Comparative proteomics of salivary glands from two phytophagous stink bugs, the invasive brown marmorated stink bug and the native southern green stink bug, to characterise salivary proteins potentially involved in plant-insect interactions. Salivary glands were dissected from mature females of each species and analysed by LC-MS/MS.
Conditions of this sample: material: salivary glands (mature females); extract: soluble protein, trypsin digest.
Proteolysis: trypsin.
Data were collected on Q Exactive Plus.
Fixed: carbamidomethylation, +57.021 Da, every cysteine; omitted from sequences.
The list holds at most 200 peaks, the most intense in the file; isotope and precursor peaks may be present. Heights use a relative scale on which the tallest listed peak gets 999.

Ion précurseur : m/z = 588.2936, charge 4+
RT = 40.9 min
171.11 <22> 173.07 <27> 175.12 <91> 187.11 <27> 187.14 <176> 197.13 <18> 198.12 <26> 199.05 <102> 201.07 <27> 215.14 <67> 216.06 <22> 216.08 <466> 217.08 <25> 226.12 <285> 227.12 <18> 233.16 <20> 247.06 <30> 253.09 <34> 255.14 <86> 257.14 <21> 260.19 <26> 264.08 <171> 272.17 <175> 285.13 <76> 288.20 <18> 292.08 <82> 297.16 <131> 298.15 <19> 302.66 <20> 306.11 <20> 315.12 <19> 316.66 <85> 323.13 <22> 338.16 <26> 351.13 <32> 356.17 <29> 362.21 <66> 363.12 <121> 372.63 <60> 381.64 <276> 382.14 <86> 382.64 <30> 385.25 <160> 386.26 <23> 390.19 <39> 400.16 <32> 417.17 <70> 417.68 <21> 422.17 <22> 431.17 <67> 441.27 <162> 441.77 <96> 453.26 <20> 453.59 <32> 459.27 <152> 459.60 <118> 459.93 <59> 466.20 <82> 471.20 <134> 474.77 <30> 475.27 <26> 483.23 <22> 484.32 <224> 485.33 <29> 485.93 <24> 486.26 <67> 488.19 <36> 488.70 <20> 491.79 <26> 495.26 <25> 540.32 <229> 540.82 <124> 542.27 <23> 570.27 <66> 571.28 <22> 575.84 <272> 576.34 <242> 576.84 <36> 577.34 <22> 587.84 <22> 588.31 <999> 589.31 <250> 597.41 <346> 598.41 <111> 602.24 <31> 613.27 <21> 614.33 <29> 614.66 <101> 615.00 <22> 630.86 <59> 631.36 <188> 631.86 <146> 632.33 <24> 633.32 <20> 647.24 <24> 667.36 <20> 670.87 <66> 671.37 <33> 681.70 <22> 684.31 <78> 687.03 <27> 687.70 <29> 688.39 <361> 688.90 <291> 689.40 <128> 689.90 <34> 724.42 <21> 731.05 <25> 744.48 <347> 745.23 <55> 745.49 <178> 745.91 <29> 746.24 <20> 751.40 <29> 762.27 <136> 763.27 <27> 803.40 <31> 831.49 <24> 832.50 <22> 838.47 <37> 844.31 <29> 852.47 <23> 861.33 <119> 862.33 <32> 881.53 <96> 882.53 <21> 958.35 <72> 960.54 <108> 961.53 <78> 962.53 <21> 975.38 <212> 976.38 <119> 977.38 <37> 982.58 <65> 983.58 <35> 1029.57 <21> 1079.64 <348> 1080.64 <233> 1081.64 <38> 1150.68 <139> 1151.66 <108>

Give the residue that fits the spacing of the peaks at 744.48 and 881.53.
The step is 137.05; histidine (H) has residue mass 137.06 and matches it.

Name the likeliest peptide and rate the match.
CMAFHDVNPQAPTHFLVIPR - 0.99

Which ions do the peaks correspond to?
* 175.12 = y_1
* 198.12 = int(PQ-CO)
* 226.12 = int(PQ)
* 227.12 = int(PQ) isotope
* 253.09 = int(HD)
* 255.14 = y_2-NH3
* 257.14 = int(FH-CO)
* 264.08 = a_2
* 272.17 = y_2
* 285.13 = int(FH)
* 292.08 = b_2
* 297.16 = int(PQA)
* 315.12 = b_5-H2O++
* 356.17 = int(AFH)
* 363.12 = b_3
* 372.63 = b_6-H2O++
* 381.64 = b_6++
* 382.14 = b_6++ isotope
* 382.64 = b_6++ 2nd isotope
* 385.25 = y_3
* 386.26 = y_3 isotope
* 400.16 = int(FHD)
* 422.17 = b_7-H2O++
* 431.17 = b_7++
* 441.27 = y_7++
* 441.77 = y_7++ isotope
* 459.27 = y_12+++
* 459.60 = y_12+++ isotope
* 459.93 = y_12+++ 2nd isotope
* 466.20 = int(HDVN)
* 471.20 = int(AFHD)
* 483.23 = int(PTHF)
* 484.32 = y_4
* 485.33 = y_4 isotope
* 488.19 = b_8++
* 488.70 = b_8++ isotope
* 491.79 = y_8++
* 495.26 = int(PQAPT)
* 540.32 = y_9++
* 540.82 = y_9++ isotope
* 575.84 = y_10++
* 576.34 = y_10++ isotope
* 576.84 = y_10++ 2nd isotope
* 577.34 = y_10++ 3rd isotope
* 597.41 = y_5
* 598.41 = y_5 isotope
* 614.33 = y_16+++
* 630.86 = y_11-H2O++
* 631.36 = y_11-NH3++
* 631.86 = y_11-NH3++ isotope
* 647.24 = b_5
* 687.03 = y_18+++
* 688.39 = y_12++
* 688.90 = y_12++ isotope
* 744.48 = y_6
* 762.27 = b_6
* 763.27 = b_6 isotope
* 852.47 = y_15++
* 861.33 = b_7
* 862.33 = b_7 isotope
* 881.53 = y_7
* 882.53 = y_7 isotope
* 958.35 = b_8-NH3
* 975.38 = b_8
* 976.38 = b_8 isotope
* 982.58 = y_8
* 983.58 = y_8 isotope
* 1079.64 = y_9
* 1080.64 = y_9 isotope
* 1081.64 = y_9 2nd isotope
* 1150.68 = y_10

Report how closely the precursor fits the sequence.
The m/z should be 588.2950 in theory, so the error is -2.5 ppm.

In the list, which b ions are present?
b2, b3, b5, b6, b7 and b8.

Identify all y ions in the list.
y1, y2, y3, y4, y5, y6, y7, y8, y9, y10, y12, y15, y16 and y18.

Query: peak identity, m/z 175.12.
The ion y_1 accounts for m/z 175.12: the last residue (R), charge 1+.